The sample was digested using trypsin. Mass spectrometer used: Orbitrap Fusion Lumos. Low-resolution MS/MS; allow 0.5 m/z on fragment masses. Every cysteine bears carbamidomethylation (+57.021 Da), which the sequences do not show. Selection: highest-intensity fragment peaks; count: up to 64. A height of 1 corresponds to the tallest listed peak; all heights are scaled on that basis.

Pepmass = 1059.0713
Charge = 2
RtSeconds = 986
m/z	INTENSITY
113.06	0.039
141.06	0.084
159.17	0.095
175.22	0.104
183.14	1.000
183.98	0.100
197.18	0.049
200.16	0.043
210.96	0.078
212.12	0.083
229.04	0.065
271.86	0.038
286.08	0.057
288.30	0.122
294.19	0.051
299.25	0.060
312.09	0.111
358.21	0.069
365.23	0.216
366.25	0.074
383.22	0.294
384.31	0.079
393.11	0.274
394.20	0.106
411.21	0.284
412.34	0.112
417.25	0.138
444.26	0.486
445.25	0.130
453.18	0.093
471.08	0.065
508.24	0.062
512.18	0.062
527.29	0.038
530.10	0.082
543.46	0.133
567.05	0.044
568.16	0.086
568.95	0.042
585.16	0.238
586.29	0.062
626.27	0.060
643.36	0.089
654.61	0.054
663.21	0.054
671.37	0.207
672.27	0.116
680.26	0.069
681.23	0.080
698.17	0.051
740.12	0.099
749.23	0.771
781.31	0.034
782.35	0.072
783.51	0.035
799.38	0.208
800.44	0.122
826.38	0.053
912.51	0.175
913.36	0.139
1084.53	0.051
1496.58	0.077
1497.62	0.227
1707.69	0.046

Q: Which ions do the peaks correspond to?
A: [(175.22, "y1"), (197.18, "a2"), (288.30, "y2"), (294.19, "b3-H2O"), (312.09, "b3"), (383.22, "a4"), (393.11, "b4-H2O"), (411.21, "b4"), (412.34, "b4 13C"), (444.26, "y4"), (445.25, "y4 13C"), (508.24, "b5"), (543.46, "y5"), (643.36, "y12^2+"), (671.37, "y6"), (672.27, "y6 13C"), (749.23, "y15^2+"), (782.35, "y7-NH3"), (783.51, "y7-NH3 13C"), (799.38, "y7"), (800.44, "y7 13C"), (912.51, "y8"), (1084.53, "y10")]

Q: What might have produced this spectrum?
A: [Gln->pyro-Glu]-QLSVPIPGGSNGDIQQVGVIR 0.99

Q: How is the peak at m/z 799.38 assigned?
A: m/z 799.38, ion y7, the last 7 residues (QQVGVIR), charge 1+.